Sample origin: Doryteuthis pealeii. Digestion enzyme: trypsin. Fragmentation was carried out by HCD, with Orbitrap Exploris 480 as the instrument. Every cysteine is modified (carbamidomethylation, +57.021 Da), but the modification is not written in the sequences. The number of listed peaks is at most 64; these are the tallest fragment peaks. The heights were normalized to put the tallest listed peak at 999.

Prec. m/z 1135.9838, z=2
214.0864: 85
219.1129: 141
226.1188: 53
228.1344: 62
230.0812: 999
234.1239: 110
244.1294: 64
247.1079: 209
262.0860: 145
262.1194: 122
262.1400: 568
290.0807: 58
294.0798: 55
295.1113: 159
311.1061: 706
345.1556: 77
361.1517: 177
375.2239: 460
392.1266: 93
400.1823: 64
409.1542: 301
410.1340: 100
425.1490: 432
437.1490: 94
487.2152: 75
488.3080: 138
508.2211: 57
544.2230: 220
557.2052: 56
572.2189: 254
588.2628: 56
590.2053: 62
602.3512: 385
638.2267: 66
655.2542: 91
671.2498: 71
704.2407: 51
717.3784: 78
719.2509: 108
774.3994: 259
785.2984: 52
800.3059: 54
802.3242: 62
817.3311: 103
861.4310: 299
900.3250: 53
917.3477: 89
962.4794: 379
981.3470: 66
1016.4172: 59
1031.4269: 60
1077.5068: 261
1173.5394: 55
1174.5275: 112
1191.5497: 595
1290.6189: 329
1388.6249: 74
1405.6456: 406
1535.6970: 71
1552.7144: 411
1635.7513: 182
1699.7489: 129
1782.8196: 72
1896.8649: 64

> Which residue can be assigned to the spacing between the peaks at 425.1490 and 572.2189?
They sit 147.0699 apart, and that matches phenylalanine (F) (residue mass 147.0684).

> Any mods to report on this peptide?
The answer is yes: oxidation on M2 and oxidation on M5.

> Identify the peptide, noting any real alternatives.
YM[+15.9949]NFM[+15.9949]FDVNDTSGDNIIDK (99%)

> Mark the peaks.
{"262.1400": "y2", "375.2239": "y3", "488.3080": "y4", "602.3512": "y5", "717.3784": "y6", "774.3994": "y7", "861.4310": "y8", "962.4794": "y9", "1077.5068": "y10", "1191.5497": "y11", "1290.6189": "y12", "1405.6456": "y13", "1552.7144": "y14", "1699.7489": "y15", "311.1061": "b2", "425.1490": "b3", "572.2189": "b4", "719.2509": "b5", "981.3470": "b7", "244.1294": "y2-H2O", "1173.5394": "y11-H2O", "1174.5275": "y11-NH3", "1388.6249": "y13-NH3", "1535.6970": "y14-NH3", "1635.7513": "y15-CH4SO", "1782.8196": "y16-CH4SO", "1896.8649": "y17-CH4SO", "247.1079": "b2-CH4SO", "361.1517": "b3-CH4SO", "508.2211": "b4-CH4SO", "655.2542": "b5-CH4SO", "802.3242": "b6-CH4SO", "917.3477": "b7-CH4SO", "1016.4172": "b8-CH4SO", "544.2230": "a4", "228.1344": "int NI", "234.1239": "int NF-CO", "262.0860": "int M[+15.9949]N", "262.1194": "int NF", "295.1113": "int FM[+15.9949]", "400.1823": "int GDNI", "409.1542": "int M[+15.9949]NF", "557.2052": "int FM[+15.9949]FD"}

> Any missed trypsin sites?
The peptide contains none.

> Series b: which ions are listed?
b2, b3, b4, b5 and b7.